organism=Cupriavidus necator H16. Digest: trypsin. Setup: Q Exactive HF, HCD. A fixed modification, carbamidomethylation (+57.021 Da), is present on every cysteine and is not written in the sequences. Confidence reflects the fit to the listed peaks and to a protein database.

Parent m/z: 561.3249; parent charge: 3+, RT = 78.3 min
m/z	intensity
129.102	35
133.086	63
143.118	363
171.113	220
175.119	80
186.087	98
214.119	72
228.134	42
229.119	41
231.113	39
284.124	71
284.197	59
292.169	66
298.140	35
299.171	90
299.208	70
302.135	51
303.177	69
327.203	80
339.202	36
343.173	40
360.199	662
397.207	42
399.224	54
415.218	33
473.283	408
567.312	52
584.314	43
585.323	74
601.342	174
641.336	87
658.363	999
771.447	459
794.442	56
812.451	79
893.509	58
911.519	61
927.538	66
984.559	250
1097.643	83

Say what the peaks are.
y1 +R	175.12
y3 +GA	303.18
y4 +G	360.20
y5 +L	473.28
y6 +Q	601.34
y7 +G	658.36
y8 +L	771.45
y10 +GV	927.54
y11 +G	984.56
y12 +L	1097.64
b2 +GL	171.11
b3 +L	284.20
b4 +D	399.22
b6 +SV	585.32
b9 +LGG	812.45
b10 +V	911.52
y4-NH3	343.17
y6-NH3	584.31
y7-NH3	641.34
b6-H2O	567.31
b9-H2O	794.44
b10-H2O	893.51
a2	143.12
internal-GQ	186.09
internal-GGV	214.12
internal-LGG	228.13
internal-LD	229.12
internal-DSV-H2O	284.12
internal-LGQ	299.17
internal-DSV	302.14
internal-VLGG	327.20
internal-LDSV	415.22

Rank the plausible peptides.
GLLDSVLGGVLGQLGGAR (0.99)

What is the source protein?
DUF937 domain-containing protein (H16_A3150, Q0K6Z6), residues 2 to 19.